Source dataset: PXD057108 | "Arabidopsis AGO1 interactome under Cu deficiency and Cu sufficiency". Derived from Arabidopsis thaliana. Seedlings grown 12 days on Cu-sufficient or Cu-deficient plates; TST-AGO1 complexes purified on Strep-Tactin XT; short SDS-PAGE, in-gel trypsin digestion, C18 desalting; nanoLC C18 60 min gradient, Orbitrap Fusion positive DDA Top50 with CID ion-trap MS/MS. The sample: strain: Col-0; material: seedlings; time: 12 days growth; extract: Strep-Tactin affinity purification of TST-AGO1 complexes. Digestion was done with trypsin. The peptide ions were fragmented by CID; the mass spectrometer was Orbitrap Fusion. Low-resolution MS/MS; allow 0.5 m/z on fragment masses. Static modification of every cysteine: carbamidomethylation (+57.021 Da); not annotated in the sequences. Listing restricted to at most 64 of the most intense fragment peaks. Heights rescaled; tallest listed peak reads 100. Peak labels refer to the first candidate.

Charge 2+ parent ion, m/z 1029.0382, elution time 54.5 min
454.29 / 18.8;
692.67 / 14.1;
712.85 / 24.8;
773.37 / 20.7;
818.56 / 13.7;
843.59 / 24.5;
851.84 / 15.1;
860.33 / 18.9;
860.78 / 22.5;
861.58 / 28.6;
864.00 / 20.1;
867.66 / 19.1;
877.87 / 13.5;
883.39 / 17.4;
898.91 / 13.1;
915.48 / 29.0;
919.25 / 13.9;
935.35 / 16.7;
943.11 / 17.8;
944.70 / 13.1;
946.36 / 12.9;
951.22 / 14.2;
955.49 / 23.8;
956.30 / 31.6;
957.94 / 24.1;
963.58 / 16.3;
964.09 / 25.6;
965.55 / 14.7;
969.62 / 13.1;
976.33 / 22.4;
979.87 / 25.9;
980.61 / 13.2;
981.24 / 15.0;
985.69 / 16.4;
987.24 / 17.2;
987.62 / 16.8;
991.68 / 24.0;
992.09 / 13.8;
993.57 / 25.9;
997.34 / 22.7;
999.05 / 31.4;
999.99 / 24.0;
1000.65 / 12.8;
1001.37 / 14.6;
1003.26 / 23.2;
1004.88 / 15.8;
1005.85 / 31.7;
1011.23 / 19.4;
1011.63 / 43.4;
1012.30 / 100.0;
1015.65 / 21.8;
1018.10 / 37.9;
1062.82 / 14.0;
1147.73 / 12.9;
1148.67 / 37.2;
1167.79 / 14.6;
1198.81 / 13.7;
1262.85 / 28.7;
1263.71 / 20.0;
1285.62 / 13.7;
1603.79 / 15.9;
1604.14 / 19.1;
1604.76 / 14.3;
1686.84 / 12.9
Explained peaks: 773.37 y6, 860.33 y7, 1147.73 y10, 1262.85 y11, 1603.79 y14, 1000.65 y18(2+), 454.29 b5, 955.49 y8-18, 956.30 y17-18(2+), 980.61 b10-17, 1263.71 y11+i
Peptide call: GALLVNNLDSSISNQELNR
Estimated confidence: good
Calculated monoisotopic mass: 2056.0549 Da
Precursor mass error: +3.4 ppm
Intensity explained: 16%
Bond coverage: 6 of 18
Stretches of unproven order: A2-V5, N6-L8, S10-I12, N14-R19